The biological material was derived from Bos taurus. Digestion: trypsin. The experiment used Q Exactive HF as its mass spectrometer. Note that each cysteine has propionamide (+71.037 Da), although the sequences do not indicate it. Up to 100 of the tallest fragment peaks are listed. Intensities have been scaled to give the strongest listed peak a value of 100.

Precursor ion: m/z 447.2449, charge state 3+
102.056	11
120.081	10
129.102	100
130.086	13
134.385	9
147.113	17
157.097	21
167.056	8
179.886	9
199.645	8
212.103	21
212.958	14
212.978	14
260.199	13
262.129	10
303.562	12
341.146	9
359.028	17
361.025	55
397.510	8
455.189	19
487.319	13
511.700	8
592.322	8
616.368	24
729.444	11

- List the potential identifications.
  1) GVPNENIENLIK | 99%

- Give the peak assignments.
  102.056 = Imm-E, 129.102 = a2, 130.086 = y1-NH3, 147.113 = y1, 157.097 = b2, 212.103 = internal PN, 260.199 = y2, 341.146 = internal PNE, 455.189 = internal PNEN, 487.319 = y4, 592.322 = y10++, 616.368 = y5, 729.444 = y6

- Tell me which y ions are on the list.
  y1, y2, y4, y5, y6 and y10.

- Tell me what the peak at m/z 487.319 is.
  The identity of the m/z 487.319 peak is y4: the last 4 residues (NLIK), charge 1+.

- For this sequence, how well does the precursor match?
  From the calculated m/z, 447.2454, an error of -1.1 ppm follows.

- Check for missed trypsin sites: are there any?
  None present.